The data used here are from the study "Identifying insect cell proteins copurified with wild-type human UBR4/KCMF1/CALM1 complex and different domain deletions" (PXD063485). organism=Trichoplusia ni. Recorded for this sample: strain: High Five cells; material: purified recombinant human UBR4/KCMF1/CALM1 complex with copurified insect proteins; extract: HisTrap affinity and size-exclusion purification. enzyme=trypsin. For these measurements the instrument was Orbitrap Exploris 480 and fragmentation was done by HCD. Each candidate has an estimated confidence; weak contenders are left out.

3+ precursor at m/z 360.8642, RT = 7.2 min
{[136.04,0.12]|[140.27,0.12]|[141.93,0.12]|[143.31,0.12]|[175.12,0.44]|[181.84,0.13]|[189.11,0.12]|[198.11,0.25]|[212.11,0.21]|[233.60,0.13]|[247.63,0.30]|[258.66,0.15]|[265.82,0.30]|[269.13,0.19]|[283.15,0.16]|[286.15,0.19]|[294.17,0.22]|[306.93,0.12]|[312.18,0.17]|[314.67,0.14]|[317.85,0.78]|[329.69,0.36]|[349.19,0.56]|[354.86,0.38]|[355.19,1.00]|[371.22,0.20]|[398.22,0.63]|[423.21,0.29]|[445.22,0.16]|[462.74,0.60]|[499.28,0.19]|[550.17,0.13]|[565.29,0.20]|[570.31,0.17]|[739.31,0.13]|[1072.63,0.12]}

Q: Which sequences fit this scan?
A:
1. ERHAAQGRR (prob. 0.99)

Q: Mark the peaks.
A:
175.12	y1+
212.11	b3++
247.63	b4++
258.66	y4++
265.82	y7+++
269.13	b2-NH3+
283.15	b5++
286.15	b2+
294.17	y5++
317.85	y8+++
329.69	y6++
354.86	precursor-H2O+++
355.19	precursor-NH3+++
371.22	y3-NH3+
398.22	y7++
423.21	b3+
445.22	b8-NH3++
499.28	y4-NH3+
565.29	b5+
570.31	y5-NH3+